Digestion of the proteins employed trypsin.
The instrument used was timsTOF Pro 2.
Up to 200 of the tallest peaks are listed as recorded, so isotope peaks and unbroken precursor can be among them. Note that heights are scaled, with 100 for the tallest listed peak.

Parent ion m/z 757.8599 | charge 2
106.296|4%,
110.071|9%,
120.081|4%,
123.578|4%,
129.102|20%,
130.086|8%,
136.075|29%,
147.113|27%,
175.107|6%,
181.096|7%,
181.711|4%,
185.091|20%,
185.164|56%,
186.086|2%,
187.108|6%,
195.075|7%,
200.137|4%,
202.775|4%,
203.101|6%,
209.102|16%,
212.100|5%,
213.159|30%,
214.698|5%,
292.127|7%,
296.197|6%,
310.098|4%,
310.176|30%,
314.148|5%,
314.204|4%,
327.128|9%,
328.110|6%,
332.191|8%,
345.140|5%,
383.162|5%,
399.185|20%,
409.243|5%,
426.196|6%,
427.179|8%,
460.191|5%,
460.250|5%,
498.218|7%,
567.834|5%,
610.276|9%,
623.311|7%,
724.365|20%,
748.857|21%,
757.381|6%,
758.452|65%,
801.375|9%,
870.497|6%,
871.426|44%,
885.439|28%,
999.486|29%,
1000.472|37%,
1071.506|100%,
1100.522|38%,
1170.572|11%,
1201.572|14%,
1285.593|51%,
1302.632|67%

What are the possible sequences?
QTDVAEFTYQGQK
Match confidence: confident, 99%

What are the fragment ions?
ion	m/z
y1	147.113
y3	332.191
y4	460.250
y5	623.311
y6	724.365
y7	871.426
y8	1000.472
y9	1071.506
y10	1170.572
y11	1285.593
b3	345.140
y1-18	129.102
y1-17	130.086
b2-18	212.100
b3-18	327.128
b3-17	328.110
b4-18	426.196
b4-17	427.179
b5-17	498.218
precursor-18(2+)	748.857
int QG	186.086
int YQ	292.127
F immonium	120.081
Y immonium	136.075
Looks chimeric with: LVTTTNSNQFVYK (2+, m/z 757.90): b2 213.159, y2 310.176, b3 314.204, y3 409.243, y7 885.439, y8 999.486, y10 1201.572, y11 1302.632